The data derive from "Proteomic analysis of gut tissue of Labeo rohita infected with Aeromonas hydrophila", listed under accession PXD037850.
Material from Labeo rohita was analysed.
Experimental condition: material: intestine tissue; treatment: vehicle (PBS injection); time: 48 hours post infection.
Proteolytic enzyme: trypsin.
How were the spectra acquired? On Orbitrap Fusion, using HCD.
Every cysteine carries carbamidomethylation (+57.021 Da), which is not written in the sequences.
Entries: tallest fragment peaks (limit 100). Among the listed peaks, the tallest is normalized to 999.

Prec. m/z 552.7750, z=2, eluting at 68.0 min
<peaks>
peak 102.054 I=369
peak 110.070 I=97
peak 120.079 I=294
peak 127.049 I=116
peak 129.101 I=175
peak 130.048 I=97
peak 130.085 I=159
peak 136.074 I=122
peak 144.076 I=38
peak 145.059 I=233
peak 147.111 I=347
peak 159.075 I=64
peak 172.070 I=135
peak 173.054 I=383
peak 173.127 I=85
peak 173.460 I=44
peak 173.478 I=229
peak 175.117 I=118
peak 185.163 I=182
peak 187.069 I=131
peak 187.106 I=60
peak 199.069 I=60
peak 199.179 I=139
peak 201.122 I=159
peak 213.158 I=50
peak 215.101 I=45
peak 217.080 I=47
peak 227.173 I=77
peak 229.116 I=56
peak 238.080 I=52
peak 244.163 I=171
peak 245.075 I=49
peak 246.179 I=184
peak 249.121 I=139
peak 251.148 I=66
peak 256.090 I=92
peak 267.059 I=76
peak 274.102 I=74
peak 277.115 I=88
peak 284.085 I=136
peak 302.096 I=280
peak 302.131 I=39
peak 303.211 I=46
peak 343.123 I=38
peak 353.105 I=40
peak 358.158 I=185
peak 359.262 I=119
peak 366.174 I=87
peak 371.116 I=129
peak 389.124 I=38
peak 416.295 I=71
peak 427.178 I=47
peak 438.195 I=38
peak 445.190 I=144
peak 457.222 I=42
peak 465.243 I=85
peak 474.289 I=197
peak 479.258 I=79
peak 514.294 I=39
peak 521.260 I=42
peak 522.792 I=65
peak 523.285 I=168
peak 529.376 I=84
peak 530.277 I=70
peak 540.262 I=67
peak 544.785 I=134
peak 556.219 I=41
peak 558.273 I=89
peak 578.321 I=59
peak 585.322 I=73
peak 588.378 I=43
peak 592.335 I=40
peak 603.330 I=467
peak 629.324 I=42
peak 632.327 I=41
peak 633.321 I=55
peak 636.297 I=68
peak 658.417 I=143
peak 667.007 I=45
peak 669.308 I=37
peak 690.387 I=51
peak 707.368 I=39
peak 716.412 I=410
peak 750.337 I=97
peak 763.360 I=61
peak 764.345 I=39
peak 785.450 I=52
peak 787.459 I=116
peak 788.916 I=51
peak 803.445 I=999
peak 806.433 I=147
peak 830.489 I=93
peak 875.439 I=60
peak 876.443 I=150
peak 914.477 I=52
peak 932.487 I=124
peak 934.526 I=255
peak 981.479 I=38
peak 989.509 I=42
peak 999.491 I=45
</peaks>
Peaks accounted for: 102.054 is immonium E, 129.101 is y_1-H2O, 130.085 is y_1-NH3, 145.059 is a_2, 147.111 is y_1, 173.054 is b_2, 246.179 is y_2, 274.102 is a_3, 284.085 is b_3-H2O, 302.096 is b_3, 358.158 is int(LED), 359.262 is y_3, 371.116 is b_4-H2O, 389.124 is b_4, 445.190 is int(SLED), 457.222 is int(EDLV), 474.289 is y_4, 585.322 is y_5-H2O, 603.330 is y_5, 716.412 is y_6, 803.445 is y_7, 914.477 is y_8-H2O, 932.487 is y_8, 989.509 is y_9
Match: DGESLEDLVK
P(correct): 99%
Elemental formula: C46H77N11O20 | Calculated mass: 1103.5346 Da | Mass error: +0.7 ppm | Share of listed intensity explained: 46% | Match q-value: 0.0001 | Neutral mass: 1103.535 Da | Order not fixed by the main ion series: none
Probable second peptide in the scan: VDIHLLDVNDNYPK (3+, m/z 552.29): 215.101 is b_2, 244.163 is y_2, 465.243 is b_4, 578.321 is b_5, 636.297 is y_5, 750.337 is y_6, 806.433 is b_7